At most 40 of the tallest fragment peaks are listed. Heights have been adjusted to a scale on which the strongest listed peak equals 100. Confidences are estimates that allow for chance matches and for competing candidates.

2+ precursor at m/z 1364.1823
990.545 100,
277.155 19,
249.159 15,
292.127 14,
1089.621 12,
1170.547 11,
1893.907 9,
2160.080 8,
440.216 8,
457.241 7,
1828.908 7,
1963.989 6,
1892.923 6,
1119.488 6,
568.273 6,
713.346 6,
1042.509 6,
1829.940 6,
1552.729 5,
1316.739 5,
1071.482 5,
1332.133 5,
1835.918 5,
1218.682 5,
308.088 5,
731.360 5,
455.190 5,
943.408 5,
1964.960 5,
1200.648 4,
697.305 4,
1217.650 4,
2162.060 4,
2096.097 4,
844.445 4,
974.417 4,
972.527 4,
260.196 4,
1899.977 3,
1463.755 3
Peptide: IYYQPVAGGAEDM(ox)VQVPGSTTSTVLK - 90%
Elemental formula: C120H191N29O41S
Theoretical neutral mass: 2726.3473 Da
Mass error: +1.0 ppm
Bond coverage: 12 of 25
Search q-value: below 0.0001
Protein: Collagen alpha-1(XII) chain (col12a1a, A0AB32TBL0)
Measured neutral mass: 2726.350 Da
Ions assigned: 990.545 -> y10, 277.155 -> b2, 249.159 -> a2, 292.127 -> internal YQ, 1089.621 -> y11, 2160.080 -> y22, 440.216 -> b3, 1963.989 -> y20, 1892.923 -> y19, 568.273 -> b4, 1316.739 -> y13, 1835.918 -> y18, 455.190 -> internal YYQ, 1200.648 -> y12-17, 1217.650 -> y12, 972.527 -> y10-18, 260.196 -> y2, 1463.755 -> y14

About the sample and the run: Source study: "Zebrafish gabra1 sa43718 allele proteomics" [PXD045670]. Sample source (organism): Danio rerio. TCA precipitation, PreOmics iST tryptic digestion, C18 nanoLC (180 min gradient), Q Exactive Plus DDA top10 positive mode, label-free spectral counts. Digestion enzyme: trypsin.